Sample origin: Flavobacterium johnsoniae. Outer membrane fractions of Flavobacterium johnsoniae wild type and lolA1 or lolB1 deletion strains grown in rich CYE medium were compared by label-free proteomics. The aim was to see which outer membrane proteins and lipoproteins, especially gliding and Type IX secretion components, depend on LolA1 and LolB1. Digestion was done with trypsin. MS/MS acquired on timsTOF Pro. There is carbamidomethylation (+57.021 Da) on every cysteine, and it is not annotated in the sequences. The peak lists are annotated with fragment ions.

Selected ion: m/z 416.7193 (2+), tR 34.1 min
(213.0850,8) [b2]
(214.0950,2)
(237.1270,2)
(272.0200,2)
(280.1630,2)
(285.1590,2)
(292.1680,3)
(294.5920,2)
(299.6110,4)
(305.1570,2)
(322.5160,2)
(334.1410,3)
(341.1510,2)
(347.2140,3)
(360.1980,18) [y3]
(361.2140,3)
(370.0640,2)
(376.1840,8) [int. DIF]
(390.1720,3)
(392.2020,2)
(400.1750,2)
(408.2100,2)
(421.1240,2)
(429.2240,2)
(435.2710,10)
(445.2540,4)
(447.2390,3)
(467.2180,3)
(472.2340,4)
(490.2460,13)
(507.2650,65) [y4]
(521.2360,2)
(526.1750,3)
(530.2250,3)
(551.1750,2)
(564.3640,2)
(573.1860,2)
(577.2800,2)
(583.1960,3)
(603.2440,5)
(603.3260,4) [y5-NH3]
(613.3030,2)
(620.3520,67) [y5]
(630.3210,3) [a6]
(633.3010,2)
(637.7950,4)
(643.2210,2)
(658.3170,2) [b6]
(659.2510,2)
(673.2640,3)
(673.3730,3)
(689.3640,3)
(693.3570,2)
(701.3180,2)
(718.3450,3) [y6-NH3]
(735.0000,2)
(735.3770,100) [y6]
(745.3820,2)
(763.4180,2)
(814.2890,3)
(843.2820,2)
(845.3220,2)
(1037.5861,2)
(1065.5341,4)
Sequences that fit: {"PDIFANR": "99%"}
Formula: C37H57N11O11; Calculated mass: 831.4239 Da; Error: +0.2 ppm; Share of listed intensity explained: 64%; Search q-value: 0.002; Order not shown by the fragments: A5-N6